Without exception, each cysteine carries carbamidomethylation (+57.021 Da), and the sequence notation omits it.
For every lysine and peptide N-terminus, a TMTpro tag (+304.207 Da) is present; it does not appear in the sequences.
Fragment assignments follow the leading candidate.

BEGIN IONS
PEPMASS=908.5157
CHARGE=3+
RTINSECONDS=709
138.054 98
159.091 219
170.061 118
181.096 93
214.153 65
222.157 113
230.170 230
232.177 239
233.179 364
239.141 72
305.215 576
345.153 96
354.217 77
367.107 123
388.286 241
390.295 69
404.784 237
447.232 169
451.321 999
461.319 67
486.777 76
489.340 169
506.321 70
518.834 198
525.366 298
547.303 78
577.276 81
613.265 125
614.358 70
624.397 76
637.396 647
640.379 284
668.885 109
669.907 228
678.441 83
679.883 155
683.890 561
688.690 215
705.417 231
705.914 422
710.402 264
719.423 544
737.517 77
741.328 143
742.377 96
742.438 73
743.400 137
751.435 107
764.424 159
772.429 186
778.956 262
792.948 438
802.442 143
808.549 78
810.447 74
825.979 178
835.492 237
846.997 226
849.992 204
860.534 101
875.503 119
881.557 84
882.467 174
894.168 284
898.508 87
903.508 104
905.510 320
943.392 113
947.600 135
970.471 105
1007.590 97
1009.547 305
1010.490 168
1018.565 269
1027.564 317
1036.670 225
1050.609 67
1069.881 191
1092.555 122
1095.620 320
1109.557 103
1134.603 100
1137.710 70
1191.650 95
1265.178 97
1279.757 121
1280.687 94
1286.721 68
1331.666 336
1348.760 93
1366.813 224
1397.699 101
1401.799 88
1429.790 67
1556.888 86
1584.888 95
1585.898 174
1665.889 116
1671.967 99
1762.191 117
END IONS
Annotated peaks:
- y1 +K, 451.321
- y2 +W, 637.396
- y3 +N, 751.435
- y4 +F, 898.508
- y7 +FLQ, 1286.721
- b2 +AK, 808.549
- b2^2+, 404.784
- b3^2+ +L, 461.319
- b4 +D, 1036.670
- b4^2+, 518.834
- b6 +EN, 1279.757
- b6^2+, 640.379
- b7^2+ +S, 683.890
- b8^2+ +A, 719.423
- b9 +F, 1584.888
- b9^2+, 792.948
- y5-NH3, 1009.547
- b7-H2O, 1348.760
- b8-H2O^2+, 710.402
- a9, 1556.888
- imm. W, 159.091
- tag ion, 305.215
- b9 iso1, 1585.898
Call: AKLDENSAFLQFNWK (very high, 99%)
Modifications: only the fixed ones
Elemental formula: C108[13C]21H198N24[15N]6O33
Matched intensity: 36%
Bonds covered: 11 of 14
Protein: Spectrin alpha chain, non-erythrocytic 1 (SPTAN1, Q13813)
Residues: 1970-1984
Neutral mass: 2722.525 Da

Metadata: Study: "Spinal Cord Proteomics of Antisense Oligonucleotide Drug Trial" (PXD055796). Sample origin: Homo sapiens. Post-mortem spinal cord tissue from C9orf72 ALS patients treated with the antisense oligonucleotide BIIB078, untreated C9orf72 ALS cases and controls was profiled by global proteomics to assess target engagement and proteome changes. Samples were TMT-multiplexed in two batches, each fractionated offline by high-pH reversed-phase chromatography. Sample conditions: run type: fraction series; material: spinal cord tissue; extract: high-pH reversed-phase peptide fraction; fraction: 28. The sample was digested using trypsin. The spectra come from Orbitrap Astral, and fragmentation was by HCD.